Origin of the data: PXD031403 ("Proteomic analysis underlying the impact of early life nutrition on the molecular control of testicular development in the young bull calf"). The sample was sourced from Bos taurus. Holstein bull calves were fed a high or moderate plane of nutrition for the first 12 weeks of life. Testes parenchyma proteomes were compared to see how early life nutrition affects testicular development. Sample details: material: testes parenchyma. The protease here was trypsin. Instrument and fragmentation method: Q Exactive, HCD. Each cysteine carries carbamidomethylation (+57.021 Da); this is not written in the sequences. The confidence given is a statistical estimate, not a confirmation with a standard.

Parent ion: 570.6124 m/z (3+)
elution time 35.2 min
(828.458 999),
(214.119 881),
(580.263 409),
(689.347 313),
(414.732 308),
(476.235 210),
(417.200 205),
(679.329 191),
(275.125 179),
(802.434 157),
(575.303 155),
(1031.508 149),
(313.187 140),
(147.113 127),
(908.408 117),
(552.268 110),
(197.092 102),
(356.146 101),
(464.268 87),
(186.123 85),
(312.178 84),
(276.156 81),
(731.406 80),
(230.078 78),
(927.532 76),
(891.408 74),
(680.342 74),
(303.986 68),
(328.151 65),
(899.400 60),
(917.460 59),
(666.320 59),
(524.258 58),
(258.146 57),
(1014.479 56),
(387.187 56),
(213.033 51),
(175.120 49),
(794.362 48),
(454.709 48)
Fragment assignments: 214.12 is VN internal, 580.26 is b5, 689.35 is y6, 476.24 is y4, 417.20 is b4, 679.33 is b6, 275.13 is b2, 802.43 is y7, 575.30 is y5, 1031.51 is y9, 147.11 is y1, 908.41 is b8, 552.27 is a5, 186.12 is VN-28 internal, 276.16 is y2, 230.08 is NN[+0.9840] internal, 328.15 is b3-18, 917.46 is y8, 258.15 is y2-18, 1014.48 is y9-17, 387.19 is y3-18, 454.71 is b8^2+
Putative peptide: HHAAYVNN[+0.9840]LNVAEEK, 0.75; HHAAYVN[+0.9840]NLNVAEEK, 0.20
The site of the modification is ambiguous.
Protein: Superoxide dismutase [Mn], mitochondrial (SOD2, P41976)